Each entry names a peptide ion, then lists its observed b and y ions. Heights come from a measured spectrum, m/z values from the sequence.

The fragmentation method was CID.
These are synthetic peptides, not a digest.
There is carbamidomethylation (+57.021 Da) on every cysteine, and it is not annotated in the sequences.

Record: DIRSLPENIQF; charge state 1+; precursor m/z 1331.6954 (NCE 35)
(1216.668,999) <y10>
(811.431,60) <b7>
(1166.616,60) <b10>
(747.367,40) <y6>
(1103.584,30) <y9>
(925.474,20) <b8>
(585.336,10) <b5>
(1038.558,10) <b9>

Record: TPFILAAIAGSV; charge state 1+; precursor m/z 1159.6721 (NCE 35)
(827.503,999) <b8>
(898.540,879) <b9>
(1042.593,789) <b11>
(714.419,529) <b7>
(955.561,410) <b10>
(643.381,130) <b6>
(572.344,60) <b5>
(459.260,20) <b4>
(588.335,20) <y7>
(701.419,20) <y8>
(814.503,10) <y9>
(961.572,10) <y10>

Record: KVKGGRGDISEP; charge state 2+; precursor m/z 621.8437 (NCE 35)
(564.312,999) <b11^2>
(508.262,100) <y10^2>
(887.422,90) <y9>
(557.796,80) <y11^2>
(499.791,70) <b10^2>
(798.458,70) <b8>
(1015.517,70) <y10>
(1114.585,40) <y11>
(1127.617,40) <b11>
(911.542,30) <b9>
(356.266,20) <b3>
(830.400,20) <y8>
(399.733,10) <b8^2>
(445.229,10) <y4>